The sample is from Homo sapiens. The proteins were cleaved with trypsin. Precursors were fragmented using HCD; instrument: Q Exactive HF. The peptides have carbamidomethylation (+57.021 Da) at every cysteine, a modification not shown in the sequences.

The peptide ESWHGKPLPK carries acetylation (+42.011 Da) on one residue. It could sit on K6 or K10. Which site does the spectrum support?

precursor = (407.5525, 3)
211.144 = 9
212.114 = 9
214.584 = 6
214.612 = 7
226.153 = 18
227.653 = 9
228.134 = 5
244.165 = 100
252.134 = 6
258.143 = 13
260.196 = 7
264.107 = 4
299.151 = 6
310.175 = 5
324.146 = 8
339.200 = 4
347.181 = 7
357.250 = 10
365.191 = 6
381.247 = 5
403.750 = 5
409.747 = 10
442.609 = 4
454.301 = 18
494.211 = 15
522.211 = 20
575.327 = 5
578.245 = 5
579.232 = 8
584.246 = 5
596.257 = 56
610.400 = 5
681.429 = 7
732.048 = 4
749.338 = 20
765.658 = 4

The residue carrying it is K6: ESWHGK(+42.01)PLPK. On the basis of y2 at 244.165, y3 at 357.250 and y4 at 454.301, the site that fits is K6, not K10.

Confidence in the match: confident
Marked peaks: [(244.165, "y2"), (357.250, "y3"), (454.301, "y4"), (227.653, "y4^2"), (681.429, "y6"), (409.747, "y7^2"), (226.153, "y2-H2O"), (522.211, "b4-H2O"), (579.232, "b5-H2O"), (749.338, "b6-H2O"), (211.144, "PL internal"), (228.134, "GK(+42.01) internal"), (324.146, "WH internal"), (365.191, "HGK(+42.01) internal"), (381.247, "K(+42.01)PL internal")]